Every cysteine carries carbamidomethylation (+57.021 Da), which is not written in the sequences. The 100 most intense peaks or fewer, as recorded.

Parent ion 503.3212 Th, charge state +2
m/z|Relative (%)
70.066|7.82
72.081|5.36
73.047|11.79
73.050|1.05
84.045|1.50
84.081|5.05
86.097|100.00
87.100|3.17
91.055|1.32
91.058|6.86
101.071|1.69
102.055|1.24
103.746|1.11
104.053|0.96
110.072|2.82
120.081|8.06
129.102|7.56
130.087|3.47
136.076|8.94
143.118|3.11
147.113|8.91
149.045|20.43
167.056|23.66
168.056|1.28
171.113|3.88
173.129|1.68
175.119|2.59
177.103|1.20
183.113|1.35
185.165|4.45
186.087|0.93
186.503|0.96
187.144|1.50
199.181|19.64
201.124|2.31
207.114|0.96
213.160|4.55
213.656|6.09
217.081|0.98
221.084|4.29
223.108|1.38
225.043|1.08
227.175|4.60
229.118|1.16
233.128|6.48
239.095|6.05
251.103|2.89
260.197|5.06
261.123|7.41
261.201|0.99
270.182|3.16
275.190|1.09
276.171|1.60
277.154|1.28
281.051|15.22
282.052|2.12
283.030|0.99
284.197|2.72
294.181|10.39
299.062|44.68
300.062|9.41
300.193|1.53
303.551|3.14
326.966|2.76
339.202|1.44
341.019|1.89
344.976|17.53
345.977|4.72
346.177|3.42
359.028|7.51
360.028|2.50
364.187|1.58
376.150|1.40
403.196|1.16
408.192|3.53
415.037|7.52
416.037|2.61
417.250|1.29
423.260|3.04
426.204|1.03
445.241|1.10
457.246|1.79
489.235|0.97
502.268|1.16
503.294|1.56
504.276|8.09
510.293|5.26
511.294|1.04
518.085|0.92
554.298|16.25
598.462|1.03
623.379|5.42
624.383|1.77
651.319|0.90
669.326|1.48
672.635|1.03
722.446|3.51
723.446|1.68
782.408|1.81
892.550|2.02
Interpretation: LGIVLSYLK [firm, 99%]
Molecular formula: C49H84N10O12
Monoisotopic mass: 1004.6270 Da
Precursor mass error: +0.8 ppm
Bond coverage: 8 of 8
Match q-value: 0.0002
Measured neutral mass: 1004.628 Da
Fragment matches: [(72.08, "V immonium"), (84.08, "K-17 immonium"), (86.10, "L/I immonium"), (87.10, "L/I immonium 13C"), (129.10, "y1-18"), (130.09, "y1-17"), (136.08, "Y immonium"), (143.12, "a2"), (147.11, "y1"), (171.11, "b2"), (260.20, "y2"), (261.20, "y2 13C"), (270.18, "int(GIV)"), (284.20, "b3"), (300.19, "int(VLS)"), (346.18, "int(LSY-18)"), (364.19, "int(LSY)"), (423.26, "y3"), (510.29, "y4"), (511.29, "y4 13C"), (623.38, "y5"), (624.38, "y5 13C"), (722.45, "y6"), (723.45, "y6 13C"), (892.55, "y8")]

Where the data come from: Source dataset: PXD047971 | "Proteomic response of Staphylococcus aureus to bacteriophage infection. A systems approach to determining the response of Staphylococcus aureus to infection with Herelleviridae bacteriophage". Sample from Staphylococcus aureus. Cells were lysed with lysostaphin and deoxycholate, reduced with TCEP, alkylated with chloroacetamide, precipitated with chloroform-methanol, digested with trypsin and desalted on C18. Analysis was by nanoLC reversed-phase C18 on a Q Exactive HF-X with nano-ESI. Sample details: strain: SA191REV (sequence type 239); material: cells; medium: LB. Digestion protease: trypsin.